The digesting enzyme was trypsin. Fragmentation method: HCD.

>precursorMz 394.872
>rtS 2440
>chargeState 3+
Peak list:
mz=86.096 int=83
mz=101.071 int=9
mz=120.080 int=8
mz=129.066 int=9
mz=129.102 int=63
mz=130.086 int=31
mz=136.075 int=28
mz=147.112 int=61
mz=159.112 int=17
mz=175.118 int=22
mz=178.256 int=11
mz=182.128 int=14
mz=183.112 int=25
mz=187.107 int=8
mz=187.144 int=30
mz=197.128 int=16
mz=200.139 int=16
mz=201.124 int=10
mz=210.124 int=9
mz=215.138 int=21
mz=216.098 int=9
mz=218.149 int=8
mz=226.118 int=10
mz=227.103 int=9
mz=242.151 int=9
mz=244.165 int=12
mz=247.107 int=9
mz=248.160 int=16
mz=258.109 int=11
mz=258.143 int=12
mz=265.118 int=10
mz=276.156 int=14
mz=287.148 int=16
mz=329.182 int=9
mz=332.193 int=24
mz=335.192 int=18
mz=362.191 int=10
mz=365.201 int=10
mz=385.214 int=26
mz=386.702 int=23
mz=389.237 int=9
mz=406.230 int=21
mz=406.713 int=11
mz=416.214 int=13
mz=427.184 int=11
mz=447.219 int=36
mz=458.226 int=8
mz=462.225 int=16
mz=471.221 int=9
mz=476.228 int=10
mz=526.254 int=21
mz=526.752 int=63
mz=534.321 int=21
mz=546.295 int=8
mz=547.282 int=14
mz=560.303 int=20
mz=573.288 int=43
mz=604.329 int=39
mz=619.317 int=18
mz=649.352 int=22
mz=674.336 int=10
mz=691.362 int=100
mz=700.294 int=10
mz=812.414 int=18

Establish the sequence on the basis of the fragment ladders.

Precursor at m/z 394.872 and 3+, hence neutral mass 1181.594 Da.

Series: y; read from: C-terminus; start: water plus a proton (19.018):
y1 147.112: +128.094 = K
y2 248.160: +101.048 = T
y3 335.192: +87.032 = S
y4 406.230: +71.038 = A
y5 534.321: +128.091 = K
y6 649.352: +115.031 = D
y7 812.414: +163.062 = Y
The gap from the last y ion to the whole peptide (MH+) is 370.19, which corresponds to a gap that this step does not resolve

Combined: [gap 370.19]YDKASTK. These steps give only the mass of each gap.

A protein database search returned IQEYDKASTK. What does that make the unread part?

370.19: IQE, 370.185 by calculation
Peptide mass: 1181.593 Da (calculated).

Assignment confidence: 99%
What each peak is: 147.112 -> y1+; 248.160 -> y2+; 335.192 -> y3+; 406.230 -> y4+; 534.321 -> y5+; 649.352 -> y6+; 812.414 -> y7+; 406.713 -> y7++; 242.151 -> b2+; 129.102 -> y1-H2O+; 130.086 -> y1-NH3+; 462.225 -> y8-H2O++; 526.254 -> y9-H2O++; 526.752 -> y9-NH3++; 86.096 -> imm(L/I); 101.071 -> imm(Q); 136.075 -> imm(Y)